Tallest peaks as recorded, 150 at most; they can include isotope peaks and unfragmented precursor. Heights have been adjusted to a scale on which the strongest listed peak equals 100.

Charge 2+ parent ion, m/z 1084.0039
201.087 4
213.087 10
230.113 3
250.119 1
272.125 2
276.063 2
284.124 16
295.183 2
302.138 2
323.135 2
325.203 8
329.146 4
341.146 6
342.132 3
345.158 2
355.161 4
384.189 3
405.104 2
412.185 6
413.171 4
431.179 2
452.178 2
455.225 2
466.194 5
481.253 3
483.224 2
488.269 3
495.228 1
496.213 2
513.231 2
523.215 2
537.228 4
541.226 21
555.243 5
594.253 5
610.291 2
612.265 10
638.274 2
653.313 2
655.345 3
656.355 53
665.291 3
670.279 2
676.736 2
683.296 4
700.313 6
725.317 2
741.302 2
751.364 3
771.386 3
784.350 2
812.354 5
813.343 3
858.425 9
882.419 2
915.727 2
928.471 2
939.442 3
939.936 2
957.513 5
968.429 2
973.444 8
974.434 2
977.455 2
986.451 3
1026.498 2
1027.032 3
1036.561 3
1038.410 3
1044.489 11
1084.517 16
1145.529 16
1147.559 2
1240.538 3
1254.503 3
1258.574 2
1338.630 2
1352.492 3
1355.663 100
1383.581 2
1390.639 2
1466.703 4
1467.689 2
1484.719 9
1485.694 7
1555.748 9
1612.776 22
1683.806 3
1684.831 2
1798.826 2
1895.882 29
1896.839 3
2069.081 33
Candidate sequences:
1. EAAPDAGAEPITADSDPAYSSK[Label:2H(4)] (secure, 99%)
Formula: C91H135[2H]4N23O38; Calculated monoisotopic mass: 2165.9902 Da; Precursor error: +1.4 ppm; Share of listed intensity explained: 69%; Bonds covered: 16 of 21; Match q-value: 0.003; Neutral mass: 2165.993 Da; Residues the ladder does not order: E1-A2, P10-I11, P17-A18, S20-K22
Ions assigned:
| m/z | ion |
|---|---|
| 201.087 | b2 |
| 213.087 | int PD |
| 272.125 | b3 |
| 284.124 | int APD |
| 325.203 | y3 |
| 329.146 | int AGAE |
| 341.146 | int PDAG |
| 355.161 | int AAPD |
| 412.185 | int PDAGA |
| 466.194 | b5-H2O |
| 488.269 | y4 |
| 537.228 | b6-H2O |
| 541.226 | int PDAGAE |
| 555.243 | b6 |
| 594.253 | b7-H2O |
| 612.265 | b7 |
| 656.355 | y6 |
| 665.291 | b8-H2O |
| 683.296 | b8 |
| 771.386 | y7 |
| 784.350 | a9 |
| 812.354 | b9 |
| 858.425 | y8 |
| 939.442 | y19-H2O++ |
| 939.936 | y19-H2O++ 13C |
| 973.444 | y9 |
| 1044.489 | y10 |
| 1145.529 | y11 |
| 1338.630 | y13-NH3 |
| 1355.663 | y13 |
| 1466.703 | y14-H2O |
| 1484.719 | y14 |
| 1555.748 | y15 |
| 1612.776 | y16 |
| 1683.806 | y17 |
| 1798.826 | y18 |
| 1895.882 | y19 |

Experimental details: The specimen is from Homo sapiens. Proteins were subjected to digestion with trypsin. Instrument used: Q Exactive HF-X. The software merged each recognised isotope cluster into one peak at charge 1.